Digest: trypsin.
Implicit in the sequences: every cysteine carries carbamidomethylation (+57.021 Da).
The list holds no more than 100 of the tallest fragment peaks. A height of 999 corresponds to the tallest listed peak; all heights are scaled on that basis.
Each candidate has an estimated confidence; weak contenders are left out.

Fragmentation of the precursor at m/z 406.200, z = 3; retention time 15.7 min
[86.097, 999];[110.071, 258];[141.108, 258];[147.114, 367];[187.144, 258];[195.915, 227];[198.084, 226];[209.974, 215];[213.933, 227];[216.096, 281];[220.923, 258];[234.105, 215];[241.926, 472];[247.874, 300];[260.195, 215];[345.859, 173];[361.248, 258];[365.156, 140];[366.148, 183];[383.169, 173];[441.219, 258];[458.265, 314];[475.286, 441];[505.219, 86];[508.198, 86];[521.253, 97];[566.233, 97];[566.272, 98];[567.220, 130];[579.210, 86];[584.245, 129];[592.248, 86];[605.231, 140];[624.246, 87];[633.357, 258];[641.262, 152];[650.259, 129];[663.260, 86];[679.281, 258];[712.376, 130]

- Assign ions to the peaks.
  m/z 86.097: immonium L/I
m/z 110.071: immonium H
m/z 147.114: y1
m/z 198.084: TN-H2O internal
m/z 216.096: TN internal
m/z 260.195: y2
m/z 361.248: y3
m/z 365.156: b4-H2O
m/z 383.169: b4
m/z 458.265: y4-NH3
m/z 475.286: y4
m/z 521.253: y10-NH3^2+
m/z 566.233: b6-H2O
m/z 567.220: b6-NH3
m/z 584.245: b6
m/z 624.246: b7-NH3
m/z 633.357: y6
m/z 641.262: b7

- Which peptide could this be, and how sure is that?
  GTHSSNGTNTLK
Assignment confidence: confident